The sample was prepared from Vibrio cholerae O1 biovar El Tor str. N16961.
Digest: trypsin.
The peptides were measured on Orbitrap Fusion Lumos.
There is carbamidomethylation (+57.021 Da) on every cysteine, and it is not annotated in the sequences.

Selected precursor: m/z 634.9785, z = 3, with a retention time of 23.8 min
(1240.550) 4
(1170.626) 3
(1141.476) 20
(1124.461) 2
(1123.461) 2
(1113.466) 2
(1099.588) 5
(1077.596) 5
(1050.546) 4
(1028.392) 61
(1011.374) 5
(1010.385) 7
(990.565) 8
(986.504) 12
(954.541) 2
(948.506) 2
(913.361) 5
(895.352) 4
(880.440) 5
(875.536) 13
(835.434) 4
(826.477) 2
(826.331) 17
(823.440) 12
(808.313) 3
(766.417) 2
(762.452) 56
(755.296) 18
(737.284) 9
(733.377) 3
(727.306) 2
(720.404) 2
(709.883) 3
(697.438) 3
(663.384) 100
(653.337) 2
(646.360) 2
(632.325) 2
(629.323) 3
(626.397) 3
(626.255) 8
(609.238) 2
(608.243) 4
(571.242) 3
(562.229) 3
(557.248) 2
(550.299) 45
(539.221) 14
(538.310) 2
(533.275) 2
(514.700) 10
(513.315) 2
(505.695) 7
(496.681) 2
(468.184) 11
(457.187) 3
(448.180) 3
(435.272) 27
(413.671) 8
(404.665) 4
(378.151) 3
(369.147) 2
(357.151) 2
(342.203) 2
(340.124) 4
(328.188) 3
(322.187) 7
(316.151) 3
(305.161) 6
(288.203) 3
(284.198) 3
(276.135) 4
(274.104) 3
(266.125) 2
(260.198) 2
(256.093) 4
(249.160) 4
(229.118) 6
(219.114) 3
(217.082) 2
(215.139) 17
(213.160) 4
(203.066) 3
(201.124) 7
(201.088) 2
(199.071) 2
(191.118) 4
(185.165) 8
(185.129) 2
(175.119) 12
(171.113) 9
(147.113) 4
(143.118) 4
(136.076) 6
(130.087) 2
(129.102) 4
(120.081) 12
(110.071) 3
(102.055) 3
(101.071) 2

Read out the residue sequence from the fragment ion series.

The neutral mass of the precursor (m/z 634.9785, 3+) is 1901.914 Da.

Take water plus a proton (19.018) as the start and read the y series from the C-terminus:
y1 175.119: +156.101 = R
y2 322.187: +147.068 = F
y3 435.272: +113.085 = L/I
y4 550.299: +115.027 = D
y5 663.384: +113.085 = L/I
y6 762.452: +99.068 = V
y7 875.536: +113.084 = L/I
y8 990.565: +115.029 = D
y9 1077.596: +87.031 = S
Between the last y ion and the whole peptide (MH+): 825.32 = a gap (residues unknown)

Here is the b series, read from the N-terminus and starting from a proton (1.007):
b2 203.066: +202.059 = maybe A + M, or D + S; order not shown
b3 340.124: +137.058 = H
b4 468.184: +128.060 = Q
b5 539.221: +71.037 = A
b6 626.255: +87.034 = S
b7 755.296: +129.041 = E
b8 826.331: +71.035 = A
b9 913.361: +87.030 = S
b10 1028.392: +115.031 = D
b11 1141.476: +113.084 = L/I
b12 1240.550: +99.074 = V

So far the sequence reads {202.059}HQASEASDLVLDLFR, with masses in place of the unread parts. I and L are not distinguished.

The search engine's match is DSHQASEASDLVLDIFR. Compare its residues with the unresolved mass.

DS weighs 202.059, for the gap of 202.059.
Peptide mass: 1901.912 Da (calculated).

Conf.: firm, 99%
Assignments: {"101.071": "imm. Q", "102.055": "imm. E", "110.071": "imm. H", "120.081": "imm. F", "175.119": "y1", "185.165": "internal LV-CO", "199.071": "internal SE-H2O", "201.088": "internal EA", "201.124": "internal DL-CO", "203.066": "b2", "213.160": "internal LV", "217.082": "internal SE", "229.118": "internal DL", "256.093": "internal ASD-H2O", "266.125": "internal HQ", "274.104": "internal ASD", "305.161": "y2-NH3", "316.151": "internal SDL", "322.187": "y2", "328.188": "internal DLV", "340.124": "b3", "342.203": "internal LDI", "369.147": "b7-H2O++", "378.151": "b7++", "404.665": "b8-H2O++", "413.671": "b8++", "435.272": "y3", "448.180": "b9-H2O++", "457.187": "b9++", "468.184": "b4", "505.695": "b10-H2O++", "514.700": "b10++", "533.275": "y4-NH3", "539.221": "b5", "550.299": "y4", "571.242": "b11++", "608.243": "b6-H2O", "626.255": "b6", "646.360": "y5-NH3", "663.384": "y5", "727.306": "a7", "737.284": "b7-H2O", "755.296": "b7", "762.452": "y6", "826.331": "b8", "875.536": "y7", "895.352": "b9-H2O", "913.361": "b9", "990.565": "y8", "1010.385": "b10-H2O", "1011.374": "b10-NH3", "1028.392": "b10", "1077.596": "y9", "1123.461": "b11-H2O", "1124.461": "b11-H2O isotope", "1141.476": "b11", "1240.550": "b12"}